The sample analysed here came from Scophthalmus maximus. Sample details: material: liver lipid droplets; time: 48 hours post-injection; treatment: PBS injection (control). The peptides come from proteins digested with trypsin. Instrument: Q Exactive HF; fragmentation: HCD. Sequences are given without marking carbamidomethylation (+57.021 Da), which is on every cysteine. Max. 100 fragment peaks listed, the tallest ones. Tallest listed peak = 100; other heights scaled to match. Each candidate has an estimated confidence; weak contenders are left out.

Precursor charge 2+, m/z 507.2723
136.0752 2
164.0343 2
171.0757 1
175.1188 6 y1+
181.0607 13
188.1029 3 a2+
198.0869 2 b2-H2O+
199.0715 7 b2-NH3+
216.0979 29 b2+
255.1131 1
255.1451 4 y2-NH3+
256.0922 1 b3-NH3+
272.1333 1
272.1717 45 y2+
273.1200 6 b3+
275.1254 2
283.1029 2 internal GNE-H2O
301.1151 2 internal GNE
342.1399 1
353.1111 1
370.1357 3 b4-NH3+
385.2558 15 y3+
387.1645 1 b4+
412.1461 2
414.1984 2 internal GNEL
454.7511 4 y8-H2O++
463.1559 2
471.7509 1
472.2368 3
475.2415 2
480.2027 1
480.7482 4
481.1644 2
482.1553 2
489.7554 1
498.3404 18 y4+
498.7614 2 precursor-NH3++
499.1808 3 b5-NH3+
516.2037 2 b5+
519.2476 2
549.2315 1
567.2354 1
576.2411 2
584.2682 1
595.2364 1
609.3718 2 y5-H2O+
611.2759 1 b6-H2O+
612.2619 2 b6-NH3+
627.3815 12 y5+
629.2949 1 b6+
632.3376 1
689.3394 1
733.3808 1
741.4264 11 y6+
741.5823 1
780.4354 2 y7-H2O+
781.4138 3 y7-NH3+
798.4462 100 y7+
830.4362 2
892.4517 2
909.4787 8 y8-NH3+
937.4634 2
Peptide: SQGNELIPR (firm)
PTMs: none | Chemical formula: C42H72N14O15 | Calculated mass: 1012.5302 Da | Precursor error: -0.1 ppm | Intensity explained: 83% | Cleavages seen: 7 of 8 | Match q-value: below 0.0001 | Neutral mass: 1012.530 Da | Order taken from the database: S1-Q2
Probable co-eluting peptide: HHPFVAPTLEGGTR (3+), giving 275.1254 [b2+], 519.2476 [b4+], 632.3376 [y6+], 733.3808 [y7+], 830.4362 [y8+]